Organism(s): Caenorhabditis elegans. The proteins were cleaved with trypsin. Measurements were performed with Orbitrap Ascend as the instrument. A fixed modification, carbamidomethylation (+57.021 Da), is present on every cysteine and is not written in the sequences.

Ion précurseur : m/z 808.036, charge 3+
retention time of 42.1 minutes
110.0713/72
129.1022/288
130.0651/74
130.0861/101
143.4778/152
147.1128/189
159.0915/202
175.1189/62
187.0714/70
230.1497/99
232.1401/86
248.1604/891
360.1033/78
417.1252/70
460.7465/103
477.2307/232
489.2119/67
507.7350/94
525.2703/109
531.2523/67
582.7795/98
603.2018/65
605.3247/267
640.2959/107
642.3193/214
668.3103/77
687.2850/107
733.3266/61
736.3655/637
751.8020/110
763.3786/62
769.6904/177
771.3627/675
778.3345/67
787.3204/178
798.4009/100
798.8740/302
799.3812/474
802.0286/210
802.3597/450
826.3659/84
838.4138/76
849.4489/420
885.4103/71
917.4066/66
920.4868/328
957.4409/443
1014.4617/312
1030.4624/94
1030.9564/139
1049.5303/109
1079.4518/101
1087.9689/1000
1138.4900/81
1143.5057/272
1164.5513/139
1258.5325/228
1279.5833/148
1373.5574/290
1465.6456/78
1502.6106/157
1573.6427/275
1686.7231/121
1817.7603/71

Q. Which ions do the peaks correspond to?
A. 1087.9689 [b19 2+]; 248.1604 [y2]; 771.3627 [b7]; 736.3655 [y6]; 802.3597 [precursor-NH3 3+]; 957.4409 [b8]; 849.4489 [y7]; 920.4868 [y8]; 1014.4617 [b9]; 1373.5574 [b12]; 129.1022 [y1-H2O]; 1573.6427 [b14]; 1143.5057 [b10]; 605.3247 [y5]; 477.2307 [y4]; 1258.5325 [b11]; 642.3193 [b6]; 802.0286 [precursor-H2O 3+]; 159.0915 [W immonium]; 147.1128 [y1]; 787.3204 [b14 2+]; 769.6904 [y20 3+]; 1502.6106 [b13]; 1279.5833 [y11]; 1030.9564 [b18 2+ 13C]; 1164.5513 [y10]; 1686.7231 [b15]; 751.8020 [b13 2+]; 525.2703 [y9 2+]; 1049.5303 [y9]; 687.2850 [b12 2+]; 640.2959 [y11 2+]; 460.7465 [y8 2+]; 130.0861 [y1-NH3]; 1079.4518 [b19-NH3 2+]; 230.1497 [y2-H2O]; 582.7795 [y10 2+]; 1030.4624 [b18 2+]; 507.7350 [b9 2+]; 826.3659 [y14 2+]; 1138.4900 [b20 2+]; 1465.6456 [y13]; 360.1033 [int. EDD]; 1817.7603 [b16]; 187.0714 [int. GE]; 417.1252 [int. GEDD]; 489.2119 [int. MKND]; 733.3266 [y13 2+]

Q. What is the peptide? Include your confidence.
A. N(+0.98)GIRAEEWGEDDEAIMKNDTK
Certainty: 98%
Not ruled out: n/a